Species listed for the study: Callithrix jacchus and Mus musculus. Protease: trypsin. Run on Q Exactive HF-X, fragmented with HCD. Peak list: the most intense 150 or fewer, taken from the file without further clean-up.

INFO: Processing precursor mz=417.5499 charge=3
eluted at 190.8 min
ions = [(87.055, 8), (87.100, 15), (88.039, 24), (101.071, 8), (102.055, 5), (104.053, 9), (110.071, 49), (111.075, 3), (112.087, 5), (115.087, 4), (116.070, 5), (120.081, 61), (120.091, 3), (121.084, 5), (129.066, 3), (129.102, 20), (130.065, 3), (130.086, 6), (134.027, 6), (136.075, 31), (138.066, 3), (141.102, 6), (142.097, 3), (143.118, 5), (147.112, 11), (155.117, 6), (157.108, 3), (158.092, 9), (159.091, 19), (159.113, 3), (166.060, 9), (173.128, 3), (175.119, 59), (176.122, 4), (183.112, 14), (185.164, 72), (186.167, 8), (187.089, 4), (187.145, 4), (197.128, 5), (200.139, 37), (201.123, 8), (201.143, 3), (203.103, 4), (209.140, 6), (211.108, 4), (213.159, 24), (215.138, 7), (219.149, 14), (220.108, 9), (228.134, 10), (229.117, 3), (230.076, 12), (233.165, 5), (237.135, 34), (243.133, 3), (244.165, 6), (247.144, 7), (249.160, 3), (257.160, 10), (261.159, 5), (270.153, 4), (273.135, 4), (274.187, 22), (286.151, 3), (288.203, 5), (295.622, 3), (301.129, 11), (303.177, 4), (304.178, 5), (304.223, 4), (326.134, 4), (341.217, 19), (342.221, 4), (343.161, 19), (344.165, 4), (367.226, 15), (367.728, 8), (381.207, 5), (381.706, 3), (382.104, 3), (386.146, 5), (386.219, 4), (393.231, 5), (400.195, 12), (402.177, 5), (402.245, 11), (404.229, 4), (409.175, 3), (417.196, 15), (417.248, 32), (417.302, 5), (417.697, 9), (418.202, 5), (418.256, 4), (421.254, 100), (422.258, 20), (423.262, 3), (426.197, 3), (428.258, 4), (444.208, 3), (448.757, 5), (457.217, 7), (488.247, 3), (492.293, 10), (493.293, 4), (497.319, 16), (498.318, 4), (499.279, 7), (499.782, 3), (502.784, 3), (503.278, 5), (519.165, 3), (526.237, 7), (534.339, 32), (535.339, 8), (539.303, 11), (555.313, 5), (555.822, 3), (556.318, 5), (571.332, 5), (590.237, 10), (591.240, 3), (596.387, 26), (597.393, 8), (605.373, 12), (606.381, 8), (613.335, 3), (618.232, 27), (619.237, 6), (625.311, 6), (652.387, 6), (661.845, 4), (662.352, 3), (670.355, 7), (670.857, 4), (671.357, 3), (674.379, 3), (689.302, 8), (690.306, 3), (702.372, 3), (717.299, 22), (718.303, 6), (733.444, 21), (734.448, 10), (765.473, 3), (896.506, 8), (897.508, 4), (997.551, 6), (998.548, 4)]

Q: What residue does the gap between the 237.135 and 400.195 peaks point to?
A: Observed difference: 163.060. Matching residue: tyrosine (Y). Residue mass: 163.063.

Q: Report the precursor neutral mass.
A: 1249.628 Da, found by subtracting 1.00728 from the m/z and multiplying the difference by 3.

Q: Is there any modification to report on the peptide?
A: Yes, modified as follows: carboxymethylation on C5.

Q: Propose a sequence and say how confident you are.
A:
* VHYGC[Carboxymethyl]VIFVR 99%

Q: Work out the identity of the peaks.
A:
175.119 → y1
274.187 → y2
421.254 → y3
534.339 → y4
237.135 → b2
400.195 → b3
457.217 → b4
618.232 → b5
717.299 → b6
157.108 → y1-H2O
158.092 → y1-NH3
257.160 → y2-NH3
404.229 → y3-NH3
220.108 → b4-H2O^2
209.140 → a2
590.237 → a5
689.302 → a6
382.104 → YGC[Carboxymethyl] internal
519.165 → HYGC[Carboxymethyl] internal
110.071 → imm. H
112.087 → imm. R-NH3
120.081 → imm. F
136.075 → imm. Y
111.075 → imm. H isotope
121.084 → imm. F isotope
176.122 → y1 isotope
422.258 → y3 isotope
423.262 → y3 2nd isotope
535.339 → y4 isotope
591.240 → a5 isotope
619.237 → b5 isotope
690.306 → a6 isotope
718.303 → b6 isotope
Another precursor seems to contribute: LVINDLTYHVRPPK, charge 4, m/z 416.99; its peaks: y1 147.112, b2 213.159, y2 244.165, y3 341.217, y4 497.319, b5 555.313, y5 596.387, y6 733.444, y7 896.506, y8 997.551